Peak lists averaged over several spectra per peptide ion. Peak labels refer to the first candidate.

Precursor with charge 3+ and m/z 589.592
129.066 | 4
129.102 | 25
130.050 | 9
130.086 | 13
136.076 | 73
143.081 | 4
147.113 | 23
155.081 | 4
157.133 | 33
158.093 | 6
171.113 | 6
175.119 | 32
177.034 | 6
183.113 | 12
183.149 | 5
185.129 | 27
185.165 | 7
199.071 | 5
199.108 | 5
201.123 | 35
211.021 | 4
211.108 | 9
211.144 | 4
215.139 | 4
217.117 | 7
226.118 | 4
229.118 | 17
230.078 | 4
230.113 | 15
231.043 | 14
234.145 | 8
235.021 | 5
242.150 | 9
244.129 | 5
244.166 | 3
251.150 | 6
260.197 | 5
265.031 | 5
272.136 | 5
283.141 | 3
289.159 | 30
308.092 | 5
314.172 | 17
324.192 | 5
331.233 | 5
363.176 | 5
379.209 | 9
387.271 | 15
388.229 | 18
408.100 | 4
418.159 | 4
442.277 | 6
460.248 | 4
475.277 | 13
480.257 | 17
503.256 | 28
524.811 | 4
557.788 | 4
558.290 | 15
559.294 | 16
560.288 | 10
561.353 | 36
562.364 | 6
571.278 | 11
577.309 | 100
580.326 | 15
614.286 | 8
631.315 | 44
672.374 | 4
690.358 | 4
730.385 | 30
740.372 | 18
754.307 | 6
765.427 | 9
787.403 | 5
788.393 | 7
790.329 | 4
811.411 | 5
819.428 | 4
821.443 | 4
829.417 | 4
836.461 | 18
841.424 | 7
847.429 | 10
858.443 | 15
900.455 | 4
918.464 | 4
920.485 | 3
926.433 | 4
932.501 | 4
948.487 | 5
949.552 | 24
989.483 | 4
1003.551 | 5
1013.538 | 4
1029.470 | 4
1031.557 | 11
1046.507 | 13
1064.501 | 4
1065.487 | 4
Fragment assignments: y1 +R (175.119); y2 +N (289.159); y3 +V (388.229); y4 +D (503.256); y5 +Q (631.315); y6 +V (730.385); y7 +Q (858.443); y8 +M (989.483); y9 +G (1046.507); b2 +IA (185.129); y1-NH3 (158.093); y2-NH3 (272.136); y5-NH3 (614.286); y7-NH3 (841.424); y9-NH3 (1029.470); a2 (157.133)
Proposed sequence: IAAGC[Glutathione]GMQVQDVNR (99%)
PTMs: glutathionylation on C5
Matched intensity: 26%
Backbone bonds with an ion: 10 of 13

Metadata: Sample species: Escherichia coli. The fragments were produced by HCD.